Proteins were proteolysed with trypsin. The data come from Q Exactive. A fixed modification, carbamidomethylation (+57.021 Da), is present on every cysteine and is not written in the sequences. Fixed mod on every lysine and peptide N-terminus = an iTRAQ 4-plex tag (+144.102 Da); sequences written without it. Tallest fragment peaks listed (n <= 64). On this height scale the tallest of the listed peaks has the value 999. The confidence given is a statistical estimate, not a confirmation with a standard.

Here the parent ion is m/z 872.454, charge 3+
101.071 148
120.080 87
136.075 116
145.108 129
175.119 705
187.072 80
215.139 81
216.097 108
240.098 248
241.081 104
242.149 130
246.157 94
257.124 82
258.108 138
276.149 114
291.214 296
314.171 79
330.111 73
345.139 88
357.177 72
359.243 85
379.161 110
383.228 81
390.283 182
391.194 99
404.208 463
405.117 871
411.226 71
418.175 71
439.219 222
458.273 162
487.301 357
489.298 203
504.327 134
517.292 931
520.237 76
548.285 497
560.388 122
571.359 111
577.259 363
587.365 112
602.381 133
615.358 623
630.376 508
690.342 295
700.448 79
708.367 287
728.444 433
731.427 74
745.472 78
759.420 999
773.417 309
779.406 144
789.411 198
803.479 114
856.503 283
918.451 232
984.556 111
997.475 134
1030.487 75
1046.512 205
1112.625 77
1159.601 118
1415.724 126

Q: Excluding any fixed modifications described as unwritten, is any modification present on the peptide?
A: Negative.

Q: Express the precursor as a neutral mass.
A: 2614.340 Da, which is the difference m/z − 1.00728 multiplied by 3.

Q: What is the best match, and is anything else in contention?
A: TLQQLQQQSQELQEVLGETDR [99%]

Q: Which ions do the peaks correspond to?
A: 175.12 is y1 | 615.36 is b4 | 728.44 is b5 | 577.26 is y5 | 487.30 is b3 | 690.34 is y6 | 856.50 is b6 | 918.45 is y8 | 1046.51 is y9 | 789.41 is y7 | 101.07 is imm(Q) | 145.11 is intact tag | 1159.60 is y10 | 587.37 is a4 | 984.56 is b7 | 391.19 is y3 | 246.16 is b1 | 345.14 is internal-SQE | 359.24 is b2 | 700.45 is a5 | 1112.63 is b8 | 520.24 is y4 | 357.18 is internal-QEV

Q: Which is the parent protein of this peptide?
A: V-type proton ATPase subunit a (Tcirg1, Q91W06), residues 257 to 277.

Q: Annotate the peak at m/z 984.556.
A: mz=984.556; ion=b7; description=the first 7 residues (TLQQLQQ), charge 1+

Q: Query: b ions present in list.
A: b1, b2, b3, b4, b5, b6, b7 and b8.